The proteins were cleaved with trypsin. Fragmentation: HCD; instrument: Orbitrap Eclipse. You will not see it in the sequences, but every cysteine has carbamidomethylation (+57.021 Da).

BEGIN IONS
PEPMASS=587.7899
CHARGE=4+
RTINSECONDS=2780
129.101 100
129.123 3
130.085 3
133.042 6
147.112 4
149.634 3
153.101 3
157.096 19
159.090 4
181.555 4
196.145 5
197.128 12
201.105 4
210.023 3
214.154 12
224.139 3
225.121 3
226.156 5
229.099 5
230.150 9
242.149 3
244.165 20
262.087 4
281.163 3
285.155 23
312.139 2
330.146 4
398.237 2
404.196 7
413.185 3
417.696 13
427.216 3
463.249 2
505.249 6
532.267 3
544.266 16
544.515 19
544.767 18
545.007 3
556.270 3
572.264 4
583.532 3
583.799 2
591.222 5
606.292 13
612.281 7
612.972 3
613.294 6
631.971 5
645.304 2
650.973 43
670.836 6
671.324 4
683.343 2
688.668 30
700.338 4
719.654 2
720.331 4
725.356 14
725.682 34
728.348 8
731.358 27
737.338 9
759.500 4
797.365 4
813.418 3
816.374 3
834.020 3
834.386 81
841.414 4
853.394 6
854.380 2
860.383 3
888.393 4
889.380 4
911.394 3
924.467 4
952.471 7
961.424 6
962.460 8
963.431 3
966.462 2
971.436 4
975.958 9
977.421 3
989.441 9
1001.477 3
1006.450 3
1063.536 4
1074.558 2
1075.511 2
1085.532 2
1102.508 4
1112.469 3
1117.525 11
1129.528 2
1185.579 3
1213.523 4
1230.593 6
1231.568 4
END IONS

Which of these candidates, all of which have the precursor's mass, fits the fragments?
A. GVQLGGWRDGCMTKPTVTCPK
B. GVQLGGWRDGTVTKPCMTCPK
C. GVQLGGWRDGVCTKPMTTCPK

Answer: C

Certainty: 99%
Matched peaks: 129.101 [a(2)], 130.085 [y(1)-NH3], 133.042 [Imm-C(cam)], 147.112 [y(1)], 157.096 [b(2)], 159.090 [Imm-W], 201.105 [internal PM-CO], 214.154 [internal QL-CO], 226.156 [y(2)-H2O], 229.099 [internal PM], 230.150 [internal TK], 242.149 [internal QL], 244.165 [y(2)], 262.087 [internal CT], 285.155 [b(3)], 312.139 [internal PMT-H2O], 330.146 [internal PMT], 398.237 [b(4)], 404.196 [y(3)], 417.696 [y(7)^2], 505.249 [y(4)], 532.267 [y(9)^2], 583.532 [prec-NH3^4], 606.292 [y(5)], 612.281 [y(10)^2], 631.971 [y(16)^3], 650.973 [y(17)^3], 688.668 [y(18)^3], 731.358 [y(19)^3], 737.338 [y(6)], 816.374 [y(7)-H2O], 834.386 [y(7)], 952.471 [b(9)-NH3], 975.958 [y(17)^2], 1063.536 [y(9)]